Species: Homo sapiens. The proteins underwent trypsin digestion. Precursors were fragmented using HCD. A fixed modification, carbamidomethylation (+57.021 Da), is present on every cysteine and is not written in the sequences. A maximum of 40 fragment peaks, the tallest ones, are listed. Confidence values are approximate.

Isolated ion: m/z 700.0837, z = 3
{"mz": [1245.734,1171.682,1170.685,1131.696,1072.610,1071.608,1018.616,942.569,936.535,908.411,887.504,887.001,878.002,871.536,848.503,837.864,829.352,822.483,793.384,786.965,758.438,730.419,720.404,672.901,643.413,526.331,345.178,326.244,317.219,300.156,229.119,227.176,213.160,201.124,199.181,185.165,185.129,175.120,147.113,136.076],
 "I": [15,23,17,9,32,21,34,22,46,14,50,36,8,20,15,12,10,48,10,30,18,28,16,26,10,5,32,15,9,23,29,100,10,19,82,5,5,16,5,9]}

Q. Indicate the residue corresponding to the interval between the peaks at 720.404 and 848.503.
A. Measured gap 128.099 versus residue mass 128.095: a match to lysine (K).

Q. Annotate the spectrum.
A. {"y(1)+": 175.120, "y(6)+": 720.404, "y(7)+": 848.503, "y(9)+": 1018.616, "y(10)+": 1131.696, "y(11)+": 1245.734, "y(12)++": 672.901, "y(13)++": 730.419, "y(14)++": 786.965, "y(15)++": 822.483, "y(16)++": 887.001, "y(17)++": 936.535, "b(2)+": 227.176, "b(3)+": 326.244, "b(5)+": 526.331, "y(16)-H2O++": 878.002, "a(2)+": 199.181, "AL internal": 185.129, "LV-CO internal": 185.165, "VE-CO internal": 201.124, "LV internal": 213.160, "VE internal": 229.119, "VEA internal": 300.156, "y(16)++ M+1": 887.504}

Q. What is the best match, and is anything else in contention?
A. LLVEALDVNIGIKGLIFDR
Assignment confidence: 99%
Other contenders: nothing close